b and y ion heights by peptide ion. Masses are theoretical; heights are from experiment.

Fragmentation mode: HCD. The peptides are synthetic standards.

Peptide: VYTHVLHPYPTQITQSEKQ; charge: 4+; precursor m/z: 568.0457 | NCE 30
147.076, 290 <y1> | 246.127, 10 <y4^2+> | 275.171, 280 <y2> |
310.156, 60 <y5^2+> | 360.680, 140 <y6^2+> | 364.187, 20 <b3> |
370.863, 20 <b9^3+> | 404.214, 120 <y3> | 417.222, 40 <y7^2+> |
425.732, 40 <b7^2+> | 436.896, 70 <b11^3+> | 474.259, 50 <b8^2+> |
491.246, 569 <y4> | 501.246, 60 <b4> | 531.775, 10 <y9^2+> |
550.959, 200 <b14^3+> | 555.790, 310 <b9^2+> | 557.290, 20 <y14^3+> |
580.301, 20 <y10^2+> | 590.312, 30 <y15^3+> | 600.314, 90 <b5> |
604.317, 40 <b10^2+> | 619.305, 529 <y5> | 654.840, 400 <b11^2+> |
708.369, 20 <b18^3+> | 710.359, 370 <y12^2+> | 713.398, 120 <b6> |
718.870, 999 <b12^2+> | 720.352, 669 <y6> | 775.412, 210 <b13^2+> |
778.889, 20 <y13^2+> | 825.936, 30 <b14^2+> | 833.436, 110 <y7> |
850.457, 170 <b7> | 1110.573, 160 <b9> | 1308.674, 20 <b11>

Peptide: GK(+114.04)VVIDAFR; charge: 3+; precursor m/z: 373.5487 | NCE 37
175.119, 639 <y1> | 300.167, 420 <b2> | 322.187, 180 <y2> |
393.224, 999 <y3> | 399.235, 589 <b3> | 498.303, 90 <b4> |
508.251, 899 <y4> | 621.336, 569 <y5> | 720.404, 70 <y6> |
819.472, 20 <y7>

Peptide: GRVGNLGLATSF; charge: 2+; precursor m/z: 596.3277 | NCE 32
166.086, 869 <y1> | 214.130, 20 <b2> | 253.118, 999 <y2> |
313.198, 20 <b3> | 327.688, 110 <b7^2+> | 354.166, 110 <y3> |
384.230, 170 <b8^2+> | 419.748, 50 <b9^2+> | 425.203, 30 <y4> |
470.272, 90 <b10^2+> | 484.263, 130 <b5> | 538.287, 20 <y5> |
567.817, 689 <y11^2+> | 597.347, 190 <b6> | 654.368, 899 <b7> |
708.393, 20 <y7> | 767.452, 919 <b8> | 822.436, 20 <y8> |
838.489, 969 <b9> | 939.537, 480 <b10> | 1026.569, 140 <b11>

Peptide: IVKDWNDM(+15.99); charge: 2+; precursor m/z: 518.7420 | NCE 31
166.053, 360 <y1> | 213.160, 240 <b2> | 281.080, 310 <y2> |
395.123, 90 <y3> | 456.282, 100 <b4> | 581.202, 60 <y4> |
642.361, 50 <b5> | 756.404, 30 <b6> | 824.324, 999 <y6> |
871.431, 100 <b7> | 923.393, 420 <y7>

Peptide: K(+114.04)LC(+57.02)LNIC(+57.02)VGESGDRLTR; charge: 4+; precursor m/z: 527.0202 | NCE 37
175.119, 390 <y1> | 273.180, 260 <y4^2+> | 330.693, 90 <y5^2+> |
356.229, 120 <b2> | 389.251, 140 <y3> | 402.720, 290 <y7^2+> |
467.241, 80 <y8^2+> | 495.752, 999 <y9^2+> | 516.260, 300 <b3> |
545.286, 809 <y10^2+> | 625.301, 769 <y11^2+> | 629.344, 120 <b4> |
660.379, 80 <y5> | 681.843, 130 <y12^2+> | 743.387, 250 <b5> |
795.407, 50 <y14^2+> | 856.471, 100 <b6>

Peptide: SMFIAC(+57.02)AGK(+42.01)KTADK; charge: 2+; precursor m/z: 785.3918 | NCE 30
147.113, 130 <y1> | 219.080, 599 <b2> | 262.140, 150 <y2> |
333.177, 110 <y3> | 366.148, 999 <b3> | 434.225, 170 <y4> |
479.232, 170 <b4> | 510.761, 90 <y9^2+> | 546.279, 220 <y10^2+> |
550.269, 80 <b5> | 562.320, 170 <y5> | 602.821, 250 <y11^2+> |
676.356, 340 <y12^2+> | 710.300, 30 <b6> | 732.425, 60 <y6> |
741.876, 30 <y13^2+> | 789.446, 270 <y7> | 860.484, 300 <y8> |
1008.464, 20 <b9> | 1020.514, 500 <y9> | 1091.551, 899 <y10> |
1204.635, 220 <y11> | 1237.607, 40 <b11> | 1308.644, 30 <b12> |
1351.704, 90 <y12> | 1423.671, 50 <b13>

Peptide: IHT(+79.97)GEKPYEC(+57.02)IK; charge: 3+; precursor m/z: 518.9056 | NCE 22
147.113, 117 <y1> | 251.150, 583 <b2> | 373.665, 350 <b6^2+> |
405.197, 999 <y6^2+> | 420.228, 33 <y3> | 422.192, 83 <b7^2+> |
432.164, 100 <b3> | 469.244, 216 <y7^2+> | 503.723, 67 <b8^2+> |
549.270, 83 <y4> | 562.276, 316 <y9^2+> | 568.245, 33 <b9^2+> |
618.228, 516 <b5> | 648.260, 117 <b10^2+> | 652.783, 749 <y10^2+> |
704.802, 100 <b11^2+> | 712.333, 117 <y5> | 721.313, 699 <y11^2+> |
746.323, 266 <b6> | 809.386, 749 <y6>

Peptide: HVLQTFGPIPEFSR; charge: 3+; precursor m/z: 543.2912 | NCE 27
175.119, 10 <y1> | 237.135, 30 <b2> | 290.166, 30 <b5^2+> |
318.161, 270 <y5^2+> | 350.219, 20 <b3> | 363.700, 30 <b6^2+> |
392.211, 100 <b7^2+> | 409.219, 50 <y3> | 423.229, 40 <y7^2+> |
440.737, 40 <b8^2+> | 451.740, 20 <y8^2+> | 478.277, 60 <b4> |
538.262, 40 <y4> | 579.325, 150 <b5> | 635.315, 999 <y5> |
726.393, 80 <b6> | 748.399, 30 <y6> | 783.415, 390 <b7> |
845.452, 120 <y7> | 902.473, 140 <y8> | 993.552, 40 <b9>

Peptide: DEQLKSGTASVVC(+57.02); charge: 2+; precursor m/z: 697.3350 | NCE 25
179.048, 949 <y1> | 245.077, 50 <b2> | 278.117, 999 <y2> |
373.135, 150 <b3> | 377.185, 60 <y3> | 464.217, 60 <y4> |
465.730, 20 <b9^2+> | 486.219, 100 <b4> | 509.246, 100 <b10^2+> |
535.254, 10 <y5> | 558.780, 80 <b11^2+> | 575.300, 20 <y11^2+> |
608.314, 50 <b12^2+> | 614.314, 30 <b5> | 701.346, 20 <b6> |
780.356, 30 <y8> | 859.416, 20 <b8> | 908.451, 50 <y9> |
930.453, 40 <b9> | 1017.485, 70 <b10> | 1021.535, 30 <y10> |
1116.553, 230 <b11> | 1215.622, 170 <b12>